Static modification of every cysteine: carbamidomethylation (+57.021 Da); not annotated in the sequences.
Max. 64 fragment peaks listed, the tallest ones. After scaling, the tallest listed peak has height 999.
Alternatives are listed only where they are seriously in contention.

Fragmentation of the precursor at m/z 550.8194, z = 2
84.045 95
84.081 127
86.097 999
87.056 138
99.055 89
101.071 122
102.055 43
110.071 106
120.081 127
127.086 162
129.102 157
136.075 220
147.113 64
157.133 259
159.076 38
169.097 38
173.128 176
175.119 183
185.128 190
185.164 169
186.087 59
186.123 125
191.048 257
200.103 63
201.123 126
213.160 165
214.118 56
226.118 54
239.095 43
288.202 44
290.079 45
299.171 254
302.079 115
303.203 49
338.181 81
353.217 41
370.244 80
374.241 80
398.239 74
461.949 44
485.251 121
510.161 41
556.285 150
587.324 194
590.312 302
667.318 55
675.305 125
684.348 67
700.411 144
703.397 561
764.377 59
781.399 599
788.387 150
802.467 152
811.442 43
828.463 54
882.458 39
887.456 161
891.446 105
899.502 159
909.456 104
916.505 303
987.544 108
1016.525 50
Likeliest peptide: LANVLSEAGVK
Confidence: firm
Modifications: none
Molecular formula: C48H85N13O16
Monoisotopic mass: 1099.6237 Da
Matched intensity: 53%
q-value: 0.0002
Precursor neutral mass: 1099.624 Da
Order not shown by the fragments: S6-E7, G9-V10
Annotated peaks: 84.045 Imm-E-H2O, 84.081 Imm-K-NH3, 86.097 Imm-L/I, 87.056 Imm-N, 102.055 Imm-E, 129.102 y1-H2O, 147.113 y1, 157.133 a2, 173.128 int LS-CO, 185.128 b2, 185.164 int VL-CO, 186.087 int AN, 186.123 int NV-CO, 201.123 int LS, 213.160 int VL, 214.118 int NV, 299.171 b3, 303.203 y3, 370.244 a4, 374.241 y4, 398.239 b4, 590.312 y6, 703.397 y7, 802.467 y8, 916.505 y9, 987.544 y10

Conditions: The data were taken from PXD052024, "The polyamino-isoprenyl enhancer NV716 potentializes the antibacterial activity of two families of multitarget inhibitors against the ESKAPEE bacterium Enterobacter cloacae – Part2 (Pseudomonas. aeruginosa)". The sample was sourced from Pseudomonas aeruginosa BWHPSA046. Experimental condition: strain: PAO1; material: total cell lysate; extract: streptavidin enrichment of desthiobiotin-clicked proteins. The peptides result from digestion with trypsin. The spectra were recorded on Q Exactive Plus. The software merged each recognised isotope cluster into one peak at charge 1.